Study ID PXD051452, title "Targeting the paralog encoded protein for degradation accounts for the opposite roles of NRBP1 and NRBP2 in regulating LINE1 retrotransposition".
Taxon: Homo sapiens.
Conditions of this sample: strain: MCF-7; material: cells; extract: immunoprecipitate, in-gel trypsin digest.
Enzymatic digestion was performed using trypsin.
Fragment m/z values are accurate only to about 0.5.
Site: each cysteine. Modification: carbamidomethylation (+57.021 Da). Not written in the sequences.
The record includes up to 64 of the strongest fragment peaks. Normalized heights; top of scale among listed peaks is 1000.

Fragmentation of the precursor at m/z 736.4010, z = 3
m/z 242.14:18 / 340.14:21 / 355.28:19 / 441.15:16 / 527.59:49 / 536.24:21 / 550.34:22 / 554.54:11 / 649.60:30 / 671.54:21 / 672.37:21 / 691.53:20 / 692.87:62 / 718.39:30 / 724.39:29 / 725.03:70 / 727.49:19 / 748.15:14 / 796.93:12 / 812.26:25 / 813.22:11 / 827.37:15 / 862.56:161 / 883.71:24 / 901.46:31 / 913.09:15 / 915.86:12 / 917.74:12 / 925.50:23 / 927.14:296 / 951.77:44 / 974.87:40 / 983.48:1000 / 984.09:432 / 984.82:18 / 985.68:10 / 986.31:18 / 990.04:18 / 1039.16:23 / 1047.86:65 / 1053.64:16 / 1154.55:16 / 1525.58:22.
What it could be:
  LQLETE(me)IEALKEELLFM(ox)K (0.50)
  LQLETEIE(me)ALKEELLFM(ox)K (0.35)
The site of the modification is ambiguous.
Neutral mass: 2206.181 Da
Ion assignments, assuming the first:
m/z 242.14:18 <b2> / 340.14:21 <unknown> / 355.28:19 <b3> / 441.15:16 <unknown> / 527.59:49 <y8^2> / 536.24:21 <y4-18> / 550.34:22 <unknown> / 554.54:11 <unknown> / 649.60:30 <unknown> / 671.54:21 <unknown> / 672.37:21 <unknown> / 691.53:20 <unknown> / 692.87:62 <unknown> / 718.39:30 <unknown> / 724.39:29 <unknown> / 725.03:70 <unknown> / 727.49:19 <unknown> / 748.15:14 <unknown> / 796.93:12 <unknown> / 812.26:25 <y13^2> / 813.22:11 <unknown> / 827.37:15 <unknown> / 862.56:161 <y14^2> / 883.71:24 <unknown> / 901.46:31 <unknown> / 913.09:15 <unknown> / 915.86:12 <unknown> / 917.74:12 <unknown> / 925.50:23 <y7> / 927.14:296 <y15^2> / 951.77:44 <unknown> / 974.87:40 <unknown> / 983.48:1000 <y16^2> / 984.09:432 <unknown> / 984.82:18 <unknown> / 985.68:10 <unknown> / 986.31:18 <unknown> / 990.04:18 <unknown> / 1039.16:23 <unknown> / 1047.86:65 <y17^2> / 1053.64:16 <unknown> / 1154.55:16 <b10> / 1525.58:22 <unknown>.